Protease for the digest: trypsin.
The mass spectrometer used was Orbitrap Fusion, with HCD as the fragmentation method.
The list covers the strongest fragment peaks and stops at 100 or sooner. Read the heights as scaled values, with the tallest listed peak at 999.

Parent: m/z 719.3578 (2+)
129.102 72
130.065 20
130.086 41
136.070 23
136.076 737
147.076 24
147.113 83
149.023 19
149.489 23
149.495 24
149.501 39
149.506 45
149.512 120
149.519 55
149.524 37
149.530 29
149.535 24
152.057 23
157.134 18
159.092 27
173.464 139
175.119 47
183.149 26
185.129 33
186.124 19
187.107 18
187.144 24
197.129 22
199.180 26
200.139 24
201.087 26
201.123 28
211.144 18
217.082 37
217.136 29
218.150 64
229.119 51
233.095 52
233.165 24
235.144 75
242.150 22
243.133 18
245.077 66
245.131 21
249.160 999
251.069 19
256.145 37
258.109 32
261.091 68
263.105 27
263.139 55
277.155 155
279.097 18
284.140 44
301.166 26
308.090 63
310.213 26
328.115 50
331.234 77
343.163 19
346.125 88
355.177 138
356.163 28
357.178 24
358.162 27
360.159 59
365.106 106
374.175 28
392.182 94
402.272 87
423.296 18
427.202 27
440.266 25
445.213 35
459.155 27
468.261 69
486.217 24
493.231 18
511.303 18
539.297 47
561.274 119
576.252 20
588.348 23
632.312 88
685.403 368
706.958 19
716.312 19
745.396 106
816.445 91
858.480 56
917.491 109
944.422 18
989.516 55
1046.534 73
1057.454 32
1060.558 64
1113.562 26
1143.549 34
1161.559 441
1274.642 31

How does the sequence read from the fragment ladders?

The neutral mass calculated from the precursor m/z 719.3578 and charge 2+ is 1436.701 Da.

y series, C-terminal residue first, counted from water plus a proton (19.018):
y1 147.113: +128.095 = K
y2 218.150: +71.037 = A
y3 331.234: +113.084 = L/I
y4 402.272: +71.038 = A
y5 588.348: +186.076 = W
y6 685.403: +97.055 = P
y7 816.445: +131.042 = M
y8 917.491: +101.046 = T
y9 1046.534: +129.043 = E
y10 1161.559: +115.025 = D
y11 1274.642: +113.083 = L/I
Last y ion to MH+: 163.07 = Y

b ions: N-terminus first, starting mass one proton (1.007):
b2 277.155: +276.148 = perhaps L/I + Y (order unknown)
b3 392.182: +115.027 = D

Match: YIDETMPWALAK, calculated mass 1436.701 Da. These steps cannot tell L from I.

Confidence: 0.99
Ions assigned:
m/z 249.160: a2
m/z 136.076: immonium Y
m/z 1161.559: y10
m/z 685.403: y6
m/z 277.155: b2
m/z 355.177: int. PWA
m/z 917.491: y8
m/z 392.182: b3
m/z 816.445: y7
m/z 346.125: int. DET
m/z 402.272: y4
m/z 147.113: y1
m/z 331.234: y3
m/z 1046.534: y9
m/z 129.102: y1-H2O
m/z 468.261: int. PWAL
m/z 245.077: int. DE
m/z 218.150: y2
m/z 233.095: int. TM
m/z 229.119: int. ID
m/z 328.115: int. DET-H2O
m/z 539.297: int. PWALA
m/z 284.140: int. PW
m/z 130.086: y1-NH3
m/z 256.145: int. PW-CO
m/z 217.082: int. DE-CO
m/z 1143.549: y10-H2O
m/z 185.129: int. AL
m/z 1274.642: y11
m/z 374.175: b3-H2O
m/z 201.123: y2-NH3
m/z 358.162: int. IDE
m/z 159.092: immonium W
m/z 200.139: y2-H2O
m/z 486.217: int. MPWA
m/z 588.348: y5
m/z 157.134: int. AL-CO